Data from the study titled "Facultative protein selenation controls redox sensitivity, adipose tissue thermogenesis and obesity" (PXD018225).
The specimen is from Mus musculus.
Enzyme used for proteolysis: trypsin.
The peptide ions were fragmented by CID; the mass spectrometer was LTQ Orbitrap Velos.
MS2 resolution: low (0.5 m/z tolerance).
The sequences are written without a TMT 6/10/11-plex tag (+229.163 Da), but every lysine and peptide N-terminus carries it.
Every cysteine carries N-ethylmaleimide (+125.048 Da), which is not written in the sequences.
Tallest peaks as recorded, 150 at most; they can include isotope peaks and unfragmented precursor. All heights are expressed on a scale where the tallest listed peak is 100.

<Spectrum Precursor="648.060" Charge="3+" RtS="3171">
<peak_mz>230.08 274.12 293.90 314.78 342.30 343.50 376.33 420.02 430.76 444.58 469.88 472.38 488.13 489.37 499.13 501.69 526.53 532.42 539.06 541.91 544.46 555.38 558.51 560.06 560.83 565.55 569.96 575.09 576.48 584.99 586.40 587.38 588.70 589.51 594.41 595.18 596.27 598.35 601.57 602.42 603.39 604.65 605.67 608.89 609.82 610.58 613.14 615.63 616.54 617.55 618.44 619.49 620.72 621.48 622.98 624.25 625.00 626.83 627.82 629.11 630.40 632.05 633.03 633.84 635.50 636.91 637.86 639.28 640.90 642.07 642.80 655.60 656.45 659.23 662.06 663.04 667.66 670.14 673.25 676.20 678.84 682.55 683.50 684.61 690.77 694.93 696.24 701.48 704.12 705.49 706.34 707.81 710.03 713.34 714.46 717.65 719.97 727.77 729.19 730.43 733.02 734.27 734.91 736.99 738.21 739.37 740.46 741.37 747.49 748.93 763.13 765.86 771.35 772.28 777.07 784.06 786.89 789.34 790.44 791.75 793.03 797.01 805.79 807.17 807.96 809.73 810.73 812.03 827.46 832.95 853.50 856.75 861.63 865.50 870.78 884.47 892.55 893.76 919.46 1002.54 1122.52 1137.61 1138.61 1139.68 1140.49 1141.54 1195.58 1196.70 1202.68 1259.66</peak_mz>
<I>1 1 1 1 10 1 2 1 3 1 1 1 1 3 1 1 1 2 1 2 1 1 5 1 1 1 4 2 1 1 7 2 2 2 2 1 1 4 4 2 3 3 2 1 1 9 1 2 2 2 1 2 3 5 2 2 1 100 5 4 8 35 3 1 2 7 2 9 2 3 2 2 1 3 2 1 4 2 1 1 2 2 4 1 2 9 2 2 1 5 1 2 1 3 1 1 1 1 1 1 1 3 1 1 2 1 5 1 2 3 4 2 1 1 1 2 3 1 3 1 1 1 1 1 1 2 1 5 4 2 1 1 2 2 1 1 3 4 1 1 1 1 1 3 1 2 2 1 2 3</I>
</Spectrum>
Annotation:
* 342.30 = y_4^2+
* 610.58 = b_3-18
* 630.40 = b_9^2+
* 586.40 = y_3
* 558.51 = b_7^2+
* 740.46 = y_5
* 683.50 = y_4
* 827.46 = y_6
* 489.37 = y_2
* 1259.66 = b_9
* 678.84 = b_10^2+
* 376.33 = y_1
* 784.06 = b_12^2+
* 587.38 = y_3 iso1
* 741.37 = y_5 iso1
* 684.61 = y_4 iso1
Peptide call: LREM[+15.9949]LNISGPPLK (almost certain)
Intensity explained: 15% | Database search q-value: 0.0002 | Protein: Cytosol aminopeptidase (Lap3, Q9CPY7) | Organism: Mus musculus | Neutral mass: 1941.158 Da | Residues the ladder does not order: L1-I7